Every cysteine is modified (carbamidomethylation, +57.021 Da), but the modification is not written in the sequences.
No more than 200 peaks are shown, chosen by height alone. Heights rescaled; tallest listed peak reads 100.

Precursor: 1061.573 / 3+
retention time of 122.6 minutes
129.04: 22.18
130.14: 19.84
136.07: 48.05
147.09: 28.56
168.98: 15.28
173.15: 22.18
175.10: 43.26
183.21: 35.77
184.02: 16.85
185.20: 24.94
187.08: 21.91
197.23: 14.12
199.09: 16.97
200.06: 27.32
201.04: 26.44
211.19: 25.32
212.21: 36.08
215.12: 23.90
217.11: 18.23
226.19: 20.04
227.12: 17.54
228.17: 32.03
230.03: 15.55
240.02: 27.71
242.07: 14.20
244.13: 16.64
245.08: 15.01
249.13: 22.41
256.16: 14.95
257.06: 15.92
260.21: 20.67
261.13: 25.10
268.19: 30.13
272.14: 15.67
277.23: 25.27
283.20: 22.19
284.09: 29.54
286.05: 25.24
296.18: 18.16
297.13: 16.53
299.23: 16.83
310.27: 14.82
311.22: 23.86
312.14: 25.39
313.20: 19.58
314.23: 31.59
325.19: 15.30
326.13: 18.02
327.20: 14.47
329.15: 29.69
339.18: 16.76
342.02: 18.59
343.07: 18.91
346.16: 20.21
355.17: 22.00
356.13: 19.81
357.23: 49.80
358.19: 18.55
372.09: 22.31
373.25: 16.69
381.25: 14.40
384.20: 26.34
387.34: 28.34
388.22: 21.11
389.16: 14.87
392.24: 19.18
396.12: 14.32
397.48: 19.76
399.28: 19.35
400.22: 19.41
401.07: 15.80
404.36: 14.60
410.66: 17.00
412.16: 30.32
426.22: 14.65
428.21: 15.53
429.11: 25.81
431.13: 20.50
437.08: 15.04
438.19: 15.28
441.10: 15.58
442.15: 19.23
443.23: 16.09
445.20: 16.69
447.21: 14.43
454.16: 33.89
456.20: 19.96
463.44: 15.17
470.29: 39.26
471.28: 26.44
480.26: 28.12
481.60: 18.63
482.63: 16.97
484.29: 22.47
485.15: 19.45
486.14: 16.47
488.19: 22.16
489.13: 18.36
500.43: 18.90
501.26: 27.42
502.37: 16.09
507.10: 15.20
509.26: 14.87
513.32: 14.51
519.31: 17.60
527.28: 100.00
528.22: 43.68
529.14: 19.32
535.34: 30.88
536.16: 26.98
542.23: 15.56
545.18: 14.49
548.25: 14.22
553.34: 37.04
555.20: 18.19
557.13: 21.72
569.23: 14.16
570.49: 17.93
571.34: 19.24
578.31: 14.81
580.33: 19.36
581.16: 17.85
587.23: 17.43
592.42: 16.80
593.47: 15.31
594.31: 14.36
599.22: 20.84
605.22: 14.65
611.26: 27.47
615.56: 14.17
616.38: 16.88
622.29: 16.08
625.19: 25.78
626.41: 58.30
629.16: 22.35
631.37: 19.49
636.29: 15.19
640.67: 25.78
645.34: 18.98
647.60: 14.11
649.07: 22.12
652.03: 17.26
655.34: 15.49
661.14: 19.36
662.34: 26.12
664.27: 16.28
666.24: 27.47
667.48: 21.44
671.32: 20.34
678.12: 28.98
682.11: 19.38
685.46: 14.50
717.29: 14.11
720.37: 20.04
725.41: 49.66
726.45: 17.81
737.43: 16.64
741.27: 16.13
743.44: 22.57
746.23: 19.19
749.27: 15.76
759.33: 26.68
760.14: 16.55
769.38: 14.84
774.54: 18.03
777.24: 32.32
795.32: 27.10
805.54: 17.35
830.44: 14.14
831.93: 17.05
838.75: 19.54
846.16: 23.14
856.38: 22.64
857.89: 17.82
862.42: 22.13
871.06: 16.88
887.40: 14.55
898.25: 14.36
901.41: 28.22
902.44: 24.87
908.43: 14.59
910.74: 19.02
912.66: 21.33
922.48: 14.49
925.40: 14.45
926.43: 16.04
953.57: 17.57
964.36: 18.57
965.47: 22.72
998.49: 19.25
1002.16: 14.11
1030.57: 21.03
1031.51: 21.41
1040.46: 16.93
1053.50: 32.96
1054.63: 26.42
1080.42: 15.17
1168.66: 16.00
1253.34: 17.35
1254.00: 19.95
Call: IYDTSSQPLDQVLAQVQQDGASIVVGPLLK (confidence 0.99)
Elemental formula: C141H232N36O47
Intensity explained: 14%
Bonds covered: 10 of 29
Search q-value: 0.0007
Observed mass: 3181.697 Da
Stretches of unproven order: I1-Q7, P8-Q18, G20-I23
Identified fragments: 147.09 y_1, 260.21 y_2, 373.25 y_3, 470.29 y_4, 527.28 y_5, 626.41 y_6, 725.41 y_7, 1053.50 y_11, 1168.66 y_12, 795.32 b_7, 777.24 b_7-H2O, 249.13 a_2, 136.07 imm Y, 528.22 y_5+i, 726.45 y_7+i, 1054.63 y_11+i

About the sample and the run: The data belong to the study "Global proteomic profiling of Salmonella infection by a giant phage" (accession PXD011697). The material is from Salmonella phage SPN3US. Recorded for this sample: material: cells; medium: M9CA medium with glucose. Proteins were proteolysed with trypsin. Analysis was carried out on Orbitrap Fusion Lumos. The fragment scans are low resolution (about ±0.5 m/z).